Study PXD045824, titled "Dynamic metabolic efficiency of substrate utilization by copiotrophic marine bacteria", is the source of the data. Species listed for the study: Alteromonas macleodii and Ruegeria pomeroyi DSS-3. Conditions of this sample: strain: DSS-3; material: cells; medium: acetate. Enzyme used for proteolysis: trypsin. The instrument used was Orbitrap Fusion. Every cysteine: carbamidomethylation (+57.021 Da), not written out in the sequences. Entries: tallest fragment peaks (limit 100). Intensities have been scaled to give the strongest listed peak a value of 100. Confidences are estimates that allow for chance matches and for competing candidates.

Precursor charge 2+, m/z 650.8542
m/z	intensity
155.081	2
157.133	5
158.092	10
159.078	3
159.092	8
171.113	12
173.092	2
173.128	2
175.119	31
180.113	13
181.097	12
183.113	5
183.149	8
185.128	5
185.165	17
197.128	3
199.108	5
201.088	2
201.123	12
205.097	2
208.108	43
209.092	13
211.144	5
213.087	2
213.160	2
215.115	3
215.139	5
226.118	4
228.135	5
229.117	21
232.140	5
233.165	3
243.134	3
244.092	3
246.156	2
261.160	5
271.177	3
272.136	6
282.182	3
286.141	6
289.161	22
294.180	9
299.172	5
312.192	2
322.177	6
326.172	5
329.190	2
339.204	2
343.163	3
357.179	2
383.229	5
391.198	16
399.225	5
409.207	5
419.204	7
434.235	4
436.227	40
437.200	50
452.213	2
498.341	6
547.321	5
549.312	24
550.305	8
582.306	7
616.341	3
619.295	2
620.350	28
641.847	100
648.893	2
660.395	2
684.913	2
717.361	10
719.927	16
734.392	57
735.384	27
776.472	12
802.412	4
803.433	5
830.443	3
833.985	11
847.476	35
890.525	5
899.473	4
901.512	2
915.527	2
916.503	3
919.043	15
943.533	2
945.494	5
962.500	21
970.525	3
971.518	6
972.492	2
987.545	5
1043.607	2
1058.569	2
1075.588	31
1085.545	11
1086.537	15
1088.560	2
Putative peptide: QPLDLNALFGGR
Certainty: 0.99
Modified residues: none
Monoisotopic mass: 1299.6935 Da
Matched intensity: 64%
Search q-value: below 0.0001
Organism: Ruegeria pomeroyi
Neutral mass: 1299.694 Da
Fragment assignments: 157.133 internal AL-CO; 158.092 y1-NH3; 175.119 y1; 183.149 internal PL-CO; 185.128 internal AL; 201.123 internal LD-CO; 205.097 internal FG; 208.108 b2-H2O; 209.092 b2-NH3; 211.144 internal PL; 215.115 y2-NH3; 226.118 b2; 228.135 internal LN; 229.117 internal LD; 232.140 y2; 233.165 internal LF-CO; 261.160 internal LF; 272.136 y3-NH3; 289.161 y3; 299.172 internal LNA; 322.177 b3-NH3; 326.172 internal PLD; 339.204 b3; 343.163 internal DLN; 419.204 y4-NH3; 436.227 y4; 437.200 b4-NH3; 549.312 y5; 620.350 y6; 641.847 precursor-H2O(2+); 717.361 y7-NH3; 734.392 y7; 830.443 y8-NH3; 847.476 y8; 962.500 y9; 1058.569 y10-NH3; 1075.588 y10